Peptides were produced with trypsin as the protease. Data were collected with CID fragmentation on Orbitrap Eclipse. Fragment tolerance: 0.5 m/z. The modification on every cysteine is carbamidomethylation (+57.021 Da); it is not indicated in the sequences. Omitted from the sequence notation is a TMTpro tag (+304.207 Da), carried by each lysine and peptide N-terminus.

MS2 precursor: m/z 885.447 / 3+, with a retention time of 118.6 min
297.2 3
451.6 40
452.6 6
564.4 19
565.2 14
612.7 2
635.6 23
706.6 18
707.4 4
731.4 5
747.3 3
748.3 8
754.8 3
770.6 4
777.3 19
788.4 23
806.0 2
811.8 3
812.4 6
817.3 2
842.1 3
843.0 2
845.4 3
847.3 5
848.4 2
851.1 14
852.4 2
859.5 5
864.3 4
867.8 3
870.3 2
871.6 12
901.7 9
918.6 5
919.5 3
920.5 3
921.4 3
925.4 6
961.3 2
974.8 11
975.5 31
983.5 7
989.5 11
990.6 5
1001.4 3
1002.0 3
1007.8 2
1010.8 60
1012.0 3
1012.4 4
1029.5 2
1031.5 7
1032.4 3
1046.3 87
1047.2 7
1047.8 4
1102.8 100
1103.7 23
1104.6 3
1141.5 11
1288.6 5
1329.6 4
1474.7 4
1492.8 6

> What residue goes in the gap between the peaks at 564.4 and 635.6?
The difference is 71.2, which corresponds to alanine (A), residue mass 71.0.

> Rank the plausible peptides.
FYDDWAPEYDQDVAALK
ID confidence: secure, 99%

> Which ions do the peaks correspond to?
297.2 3 ?
451.6 40 y1
452.6 6 ?
564.4 19 y2
565.2 14 ?
612.7 2 ?
635.6 23 y3
706.6 18 y4
707.4 4 y4 isotope
731.4 5 ?
747.3 3 ?
748.3 8 ?
754.8 3 ?
770.6 4 ?
777.3 19 y11^2
788.4 23 ?
806.0 2 ?
811.8 3 ?
812.4 6 ?
817.3 2 ?
842.1 3 ?
843.0 2 ?
845.4 3 b4
847.3 5 ?
848.4 2 ?
851.1 14 ?
852.4 2 ?
859.5 5 ?
864.3 4 ?
867.8 3 ?
870.3 2 ?
871.6 12 ?
901.7 9 ?
918.6 5 ?
919.5 3 ?
920.5 3 ?
921.4 3 ?
925.4 6 ?
961.3 2 ?
974.8 11 b13^2
975.5 31 ?
983.5 7 ?
989.5 11 ?
990.6 5 ?
1001.4 3 ?
1002.0 3 ?
1007.8 2 ?
1010.8 60 b14^2
1012.0 3 ?
1012.4 4 ?
1029.5 2 ?
1031.5 7 b5
1032.4 3 b5 isotope
1046.3 87 b15^2
1047.2 7 ?
1047.8 4 ?
1102.8 100 ?
1103.7 23 ?
1104.6 3 ?
1141.5 11 ?
1288.6 5 ?
1329.6 4 ?
1474.7 4 ?
1492.8 6 ?

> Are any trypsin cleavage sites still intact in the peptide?
No missed cleavages.

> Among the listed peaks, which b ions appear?
b4, b5, b13, b14 and b15.

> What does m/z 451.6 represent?
m/z 451.6, ion y1, the last residue (K), charge 1+.

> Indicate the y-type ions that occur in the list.
y1, y2, y3, y4 and y11.